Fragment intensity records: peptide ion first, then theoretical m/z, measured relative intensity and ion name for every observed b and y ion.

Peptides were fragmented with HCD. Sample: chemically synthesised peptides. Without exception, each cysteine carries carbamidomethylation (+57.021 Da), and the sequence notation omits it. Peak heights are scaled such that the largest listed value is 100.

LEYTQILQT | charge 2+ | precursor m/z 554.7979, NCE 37
- 120.0655   100% <y1>
- 243.1339   91% <b2>
- 248.1241   36% <y2>
- 406.1973   37% <b3>
- 507.2449   25% <b4>
- 635.3035   57% <b5>
- 748.3876   44% <b6>

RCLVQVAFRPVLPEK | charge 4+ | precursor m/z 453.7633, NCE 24
- 147.1128   13% <y1>
- 187.1077   2% <y3^2>
- 215.6152   2% <b3^2>
- 265.1494   10% <b4^2>
- 317.1390   17% <b2>
- 329.1787   12% <b5^2>
- 373.2082   20% <y3>
- 378.7129   3% <b6^2>
- 385.9010   2% <y10^3>
- 419.7609   2% <y7^2>
- 428.5872   3% <y11^3>
- 430.2231   72% <b3>
- 486.2922   2% <y4>
- 493.2951   25% <y8^2>
- 528.8137   84% <y9^2>
- 529.2915   91% <b4>
- 578.3478   100% <y10^2>
- 642.3771   71% <y11^2>
- 657.3501   31% <b5>
- 682.4134   4% <y6>
- 756.4185   4% <b6>
- 1056.6200   3% <y9>

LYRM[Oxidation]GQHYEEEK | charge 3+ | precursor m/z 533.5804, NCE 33
- 147.1128   46% <y1>
- 276.1554   50% <y2>
- 277.1547   7% <b2>
- 405.1980   7% <y3>
- 417.6851   28% <y6^2>
- 433.2558   6% <b3>
- 451.7187   34% <b7^2>
- 510.2251   3% <y8^2>
- 533.2504   43% <b8^2>
- 534.2406   100% <y4>
- 580.2912   2% <b4>
- 597.7717   54% <b9^2>
- 637.3126   5% <b5>
- 661.7933   12% <y10^2>
- 662.2930   83% <b10^2>
- 697.3039   48% <y5>
- 726.8143   37% <b11^2>
- 743.3250   14% <y11^2>
- 765.3712   30% <b6>
- 834.3629   16% <y6>
- 902.4301   12% <b7>
- 1065.4934   2% <b8>

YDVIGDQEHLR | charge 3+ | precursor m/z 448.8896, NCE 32
- 175.1190   19% <y1>
- 213.1346   2% <y3^2>
- 279.0975   48% <b2>
- 288.2030   15% <y2>
- 341.6852   6% <y5^2>
- 378.1660   7% <b3>
- 399.1987   11% <y6^2>
- 425.2619   24% <y3>
- 427.7094   49% <y7^2>
- 484.2514   34% <y8^2>
- 533.7856   3% <y9^2>
- 554.3045   19% <y4>
- 591.2991   2% <y10^2>
- 682.3631   30% <y5>
- 797.3900   13% <y6>
- 854.4115   100% <y7>
- 967.4955   19% <y8>

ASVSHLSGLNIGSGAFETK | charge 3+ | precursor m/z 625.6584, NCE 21
- 147.1128   4% <y1>
- 159.0764   3% <b2>
- 248.1605   6% <y2>
- 370.1847   3% <y7^2>
- 370.1903   3% <b8^2>
- 377.2031   2% <y3>
- 398.6954   2% <y8^2>
- 426.7323   2% <b9^2>
- 455.2375   12% <y9^2>
- 483.7538   44% <b10^2>
- 512.2589   8% <y10^2>
- 524.2715   7% <y4>
- 540.2958   30% <b11^2>
- 568.8010   13% <y11^2>
- 568.8066   13% <b12^2>
- 595.3086   9% <y5>
- 595.3198   9% <b6>
- 597.3117   2% <y12^2>
- 612.3226   6% <b13^2>
- 652.3301   22% <y6>
- 682.3519   4% <b7>
- 739.3621   32% <y7>
- 739.3734   32% <b8>
- 796.3835   100% <y8>
- 809.4152   2% <y16^2>
- 814.4073   3% <b17^2>
- 852.4574   15% <b9>
- 858.9494   3% <y17^2>
- 909.4677   10% <y9>
- 966.5003   44% <b10>
- 1023.5106   5% <y10>
- 1079.5844   3% <b11>
- 1136.5946   2% <y11>
- 1136.6058   2% <b12>

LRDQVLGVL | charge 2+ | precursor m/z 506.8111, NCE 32
- 132.1019   22% <y1>
- 231.1703   6% <y2>
- 257.1426   1% <b4^2>
- 288.1918   1% <y3>
- 306.6768   1% <b5^2>
- 363.2189   1% <b6^2>
- 385.2194   3% <b3>
- 391.7296   2% <b7^2>
- 401.2758   1% <y4>
- 513.2780   7% <b4>
- 612.3464   20% <b5>
- 725.4304   20% <b6>
- 782.4519   100% <b7>
- 881.5203   25% <b8>

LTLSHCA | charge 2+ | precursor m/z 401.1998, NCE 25
- 215.1390   40% <b2>
- 250.0856   12% <y2>
- 294.1339   5% <y5^2>
- 344.6578   4% <y6^2>
- 356.6760   1% <b6^2>
- 387.1445   33% <y3>
- 415.2551   1% <b4>
- 474.1765   38% <y4>
- 552.3140   1% <b5>
- 587.2606   100% <y5>
- 688.3083   76% <y6>

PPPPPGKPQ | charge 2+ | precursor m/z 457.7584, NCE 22
- 147.0764   3% <y1>
- 195.1128   18% <b2>
- 244.1292   8% <y2>
- 312.1792   8% <y6^2>
- 360.7056   100% <y7^2>
- 384.7238   2% <b8^2>
- 409.2320   71% <y8^2>
- 526.2984   7% <y5>
- 623.3511   10% <y6>
- 671.3875   2% <b7>
- 720.4039   42% <y7>
- 817.4567   3% <y8>